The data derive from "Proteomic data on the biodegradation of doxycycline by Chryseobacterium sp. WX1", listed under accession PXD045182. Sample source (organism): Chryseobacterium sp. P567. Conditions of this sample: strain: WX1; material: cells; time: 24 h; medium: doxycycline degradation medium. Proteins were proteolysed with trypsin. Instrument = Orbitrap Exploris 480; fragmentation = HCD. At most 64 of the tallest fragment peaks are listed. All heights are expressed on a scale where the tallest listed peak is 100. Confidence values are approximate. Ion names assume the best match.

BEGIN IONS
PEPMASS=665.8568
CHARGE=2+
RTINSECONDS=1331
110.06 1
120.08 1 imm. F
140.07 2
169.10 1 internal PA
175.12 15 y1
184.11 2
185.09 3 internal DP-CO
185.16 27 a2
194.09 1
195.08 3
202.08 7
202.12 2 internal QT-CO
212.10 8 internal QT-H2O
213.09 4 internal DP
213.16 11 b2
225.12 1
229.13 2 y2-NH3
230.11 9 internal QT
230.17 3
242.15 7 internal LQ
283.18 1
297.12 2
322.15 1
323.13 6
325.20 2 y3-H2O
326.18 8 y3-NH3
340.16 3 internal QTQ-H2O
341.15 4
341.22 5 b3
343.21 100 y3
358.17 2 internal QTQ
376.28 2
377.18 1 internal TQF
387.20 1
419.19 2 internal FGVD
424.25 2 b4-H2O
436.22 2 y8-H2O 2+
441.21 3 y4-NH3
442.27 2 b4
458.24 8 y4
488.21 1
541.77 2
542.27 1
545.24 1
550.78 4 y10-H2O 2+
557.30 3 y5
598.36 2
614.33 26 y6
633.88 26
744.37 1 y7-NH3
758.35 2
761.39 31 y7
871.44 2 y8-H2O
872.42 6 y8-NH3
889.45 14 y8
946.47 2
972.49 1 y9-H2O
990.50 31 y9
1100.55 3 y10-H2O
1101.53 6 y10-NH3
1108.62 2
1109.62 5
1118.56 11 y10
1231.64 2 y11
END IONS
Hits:
1) VLQTQFGVDPAR - confident
PTMs: none; Calculated monoisotopic mass: 1329.7041 Da; Mass error: -3.8 ppm; Intensity explained: 82%; Bonds covered: 10 of 11; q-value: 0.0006; Neutral mass: 1329.699 Da; Residues the ladder does not order: P10-A11